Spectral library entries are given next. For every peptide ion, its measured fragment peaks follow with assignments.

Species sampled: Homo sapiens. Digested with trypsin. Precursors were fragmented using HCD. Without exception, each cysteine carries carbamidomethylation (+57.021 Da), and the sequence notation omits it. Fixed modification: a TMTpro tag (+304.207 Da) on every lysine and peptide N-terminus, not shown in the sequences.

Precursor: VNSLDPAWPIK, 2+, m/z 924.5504
mz[110.071]=8
mz[120.081]=3
mz[136.076]=5
mz[141.102]=2 internal PA-28
mz[159.092]=13 imm W
mz[169.097]=3 internal PA
mz[175.119]=5
mz[183.149]=2
mz[230.171]=13
mz[232.179]=3
mz[233.181]=5
mz[284.124]=2 internal DPA
mz[305.216]=13 tag ion
mz[323.226]=4
mz[355.176]=4 internal PAW
mz[376.289]=11 a1
mz[388.290]=4
mz[404.284]=26 b1
mz[418.300]=2
mz[432.293]=3
mz[451.321]=43 y1
mz[452.229]=3 internal PAWP
mz[500.322]=2
mz[501.321]=3
mz[505.336]=2
mz[506.338]=2
mz[518.327]=11 b2
mz[530.825]=2
mz[564.405]=4 y2
mz[565.310]=2 internal PAWPI
mz[577.367]=4 a3
mz[587.350]=4 b3-18
mz[605.359]=15 b3
mz[660.457]=4
mz[661.458]=100 y3
mz[690.451]=7 a4
mz[700.435]=3 b4-18
mz[711.422]=2
mz[718.443]=15 b4
mz[793.455]=3
mz[813.482]=2
mz[815.461]=3 b5-18
mz[816.447]=5 b5-17
mz[832.469]=2
mz[833.470]=87 b5
mz[847.537]=21 y4
mz[855.487]=3
mz[858.494]=2
mz[860.408]=2
mz[860.509]=2
mz[906.444]=2
mz[907.424]=2
mz[918.573]=3 y5
mz[930.524]=5 b6
mz[973.564]=6 a7
mz[983.550]=2 b7-18
mz[1001.560]=31 b7
mz[1015.627]=33 y6
mz[1130.658]=2 y7
mz[1143.649]=2
mz[1159.643]=11 a8
mz[1187.636]=9 b8
mz[1687.956]=4
mz[1692.965]=3
Match confidence: very high

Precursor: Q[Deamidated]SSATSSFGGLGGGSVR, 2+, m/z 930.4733
mz[115.087]=2
mz[175.118]=19 y1
mz[188.758]=3
mz[188.870]=4
mz[188.980]=3
mz[226.118]=3
mz[227.754]=7
mz[230.170]=5
mz[232.177]=3
mz[233.182]=6
mz[274.188]=2 y2
mz[305.214]=7 tag ion
mz[340.160]=2
mz[388.290]=3
mz[406.264]=3 a1
mz[434.258]=14 b1
mz[451.320]=6
mz[515.255]=6 y6-17
mz[521.290]=5 b2
mz[532.282]=4 y6
mz[608.323]=5 b3
mz[645.366]=3 y7
mz[651.363]=4 a4
mz[679.357]=6 b4
mz[702.384]=4 y8
mz[720.381]=2
mz[730.397]=5
mz[742.386]=4 y9-17
mz[759.403]=4 y9
mz[780.403]=4 b5
mz[790.422]=2
mz[801.439]=8
mz[867.442]=2 b6
mz[900.509]=7
mz[906.472]=5 y10
mz[921.467]=8 parent-18^2+
mz[936.456]=3 b7-18
mz[954.472]=4 b7
mz[971.549]=5
mz[993.503]=4 y11
mz[1080.542]=7 y12
mz[1148.607]=3
mz[1158.562]=3 b9
mz[1181.587]=8 y13
mz[1215.572]=3 b10
mz[1252.623]=7 y14
mz[1339.655]=8 y15
mz[1426.685]=21 y16
mz[1428.670]=2
mz[1555.724]=5
mz[1627.761]=6
mz[1634.740]=2
mz[1654.809]=3
mz[1655.778]=2
mz[1664.788]=2
mz[1669.775]=3
mz[1680.779]=7
mz[1681.780]=19
mz[1697.806]=19
mz[1698.802]=73
mz[1699.801]=100
mz[1705.812]=10
mz[1726.778]=4
mz[1727.809]=5
Match confidence: very high

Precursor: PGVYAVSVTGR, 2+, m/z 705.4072
mz[112.087]=5 imm R-17
mz[136.075]=8 imm Y
mz[138.743]=4
mz[138.854]=4
mz[138.965]=3
mz[139.300]=3
mz[139.411]=4
mz[139.523]=3
mz[158.092]=7 y1-17
mz[175.119]=17 y1
mz[215.113]=5 y2-17
mz[230.171]=9
mz[232.140]=5 y2
mz[232.179]=3
mz[233.180]=4
mz[235.107]=3
mz[305.215]=13 tag ion
mz[316.161]=11 y3-17
mz[333.188]=6 y3
mz[361.215]=5
mz[396.732]=7
mz[403.197]=3
mz[432.255]=4 y4
mz[459.290]=9 b2
mz[480.778]=3
mz[488.251]=3
mz[502.264]=3 y5-17
mz[519.287]=10 y5
mz[530.364]=9 a3
mz[558.358]=21 b3
mz[618.357]=6 y6
mz[689.392]=10 y7
mz[696.402]=3 parent-18^2+
mz[721.420]=19 b4
mz[792.457]=24 b5
mz[852.455]=20 y8
mz[891.526]=9 b6
mz[951.521]=5 y9
mz[960.546]=8 b7-18
mz[978.556]=7 b7
mz[1008.544]=10 y10
mz[1105.596]=24
mz[1159.606]=3
mz[1162.622]=3
mz[1177.630]=8
mz[1180.640]=13
mz[1204.645]=3
mz[1205.641]=4
mz[1209.660]=3
mz[1230.653]=6
mz[1231.647]=14
mz[1234.655]=6
mz[1235.659]=10
mz[1237.664]=12
mz[1247.670]=30
mz[1248.668]=82
mz[1249.668]=100
mz[1252.677]=55
mz[1253.681]=67
mz[1254.685]=84
mz[1276.669]=3
mz[1277.670]=5
mz[1280.669]=5
mz[1282.686]=5
Match confidence: very high